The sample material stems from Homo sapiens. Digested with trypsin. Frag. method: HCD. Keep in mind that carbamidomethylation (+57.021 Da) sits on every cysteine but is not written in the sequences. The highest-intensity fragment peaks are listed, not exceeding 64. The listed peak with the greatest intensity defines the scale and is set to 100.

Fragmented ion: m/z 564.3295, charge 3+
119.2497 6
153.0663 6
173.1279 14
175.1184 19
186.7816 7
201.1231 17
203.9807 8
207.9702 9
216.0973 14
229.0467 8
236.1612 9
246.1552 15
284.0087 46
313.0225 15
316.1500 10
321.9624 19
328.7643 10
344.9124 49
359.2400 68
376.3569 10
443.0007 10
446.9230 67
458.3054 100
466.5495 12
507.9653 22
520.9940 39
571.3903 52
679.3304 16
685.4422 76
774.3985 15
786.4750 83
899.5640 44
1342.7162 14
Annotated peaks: 175.1184 y1 +R; 246.1552 y2 +A; 359.2400 y3 +I; 458.3054 y4 +V; 571.3903 y5 +L; 685.4422 y6 +N; 786.4750 y7 +T; 899.5640 y8 +L; 201.1231 b2 +IS; 679.3304 b6; 774.3985 b7-H2O; 173.1279 a2; 216.0973 internal-TN; 316.1500 internal-TVD
Peptide call: ISTVDYILTNLVIAR
Match confidence: 99%
PTMs: none | Chemical formula: C77H131N19O23 | Share of listed intensity explained: 60% | Cleavages seen: 10 of 14 | Organism: Homo sapiens | Order taken from the database: I1-S2, T3-Y6